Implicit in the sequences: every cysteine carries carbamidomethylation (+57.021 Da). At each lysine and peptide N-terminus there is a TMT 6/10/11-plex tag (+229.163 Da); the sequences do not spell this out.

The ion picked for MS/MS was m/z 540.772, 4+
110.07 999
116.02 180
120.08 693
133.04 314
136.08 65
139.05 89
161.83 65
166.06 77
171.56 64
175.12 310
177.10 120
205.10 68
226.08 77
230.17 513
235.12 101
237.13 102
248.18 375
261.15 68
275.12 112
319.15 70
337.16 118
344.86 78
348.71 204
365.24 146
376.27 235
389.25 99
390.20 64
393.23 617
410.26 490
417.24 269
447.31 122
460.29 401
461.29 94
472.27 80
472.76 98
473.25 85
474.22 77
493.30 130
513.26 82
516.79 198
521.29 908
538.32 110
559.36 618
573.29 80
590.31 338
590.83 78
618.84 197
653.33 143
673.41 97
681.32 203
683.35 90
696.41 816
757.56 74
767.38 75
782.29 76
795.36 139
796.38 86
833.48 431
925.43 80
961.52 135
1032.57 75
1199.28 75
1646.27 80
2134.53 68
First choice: YQCNEGFAQHHVATIR [99%]
PTMs: only the fixed ones
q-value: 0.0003
Source protein: Neurocan core protein (NCAN, O14594)
Residues: 1242-1257
Species: Homo sapiens
Measured neutral mass: 2159.059 Da
Order not shown by the fragments: T14-I15
Matched peaks: 110.07 -> imm(H) | 120.08 -> imm(F) | 133.04 -> imm(C(cam)) | 136.08 -> imm(Y) | 175.12 -> y_1 | 177.10 -> GF-CO internal | 205.10 -> GF internal | 230.17 -> cleaved tag | 237.13 -> HV internal | 275.12 -> HH internal | 337.16 -> AQH internal | 344.86 -> y_9^3 | 348.71 -> y_6^2 | 365.24 -> a_1 | 389.25 -> y_3 | 393.23 -> b_1 | 417.24 -> y_7^2 | 460.29 -> y_4 | 472.27 -> y_8-H2O^2 | 472.76 -> y_8-NH3^2 | 474.22 -> AQHH internal | 493.30 -> a_2 | 516.79 -> y_9^2 | 521.29 -> b_2 | 559.36 -> y_5 | 590.31 -> y_10^2 | 618.84 -> y_11^2 | 653.33 -> a_3 | 681.32 -> b_3 | 683.35 -> y_12^2 | 696.41 -> y_6 | 795.36 -> b_4 | 833.48 -> y_7 | 961.52 -> y_8 | 1032.57 -> y_9

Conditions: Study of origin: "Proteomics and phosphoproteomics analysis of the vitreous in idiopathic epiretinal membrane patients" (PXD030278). Sample origin: Homo sapiens. Vitreous lysed with protease and phosphatase inhibitors, acetone-precipitated, trypsin-digested, TMT-labelled, high-pH RP fractionated into 9 fractions, IMAC phosphopeptide enrichment; nanoLC-MS/MS on Orbitrap Exploris 480 with FAIMS, DDA HCD. The sample: material: vitreous humor. Digestion protease: trypsin. Instrument = Orbitrap Exploris 480; fragmentation = HCD.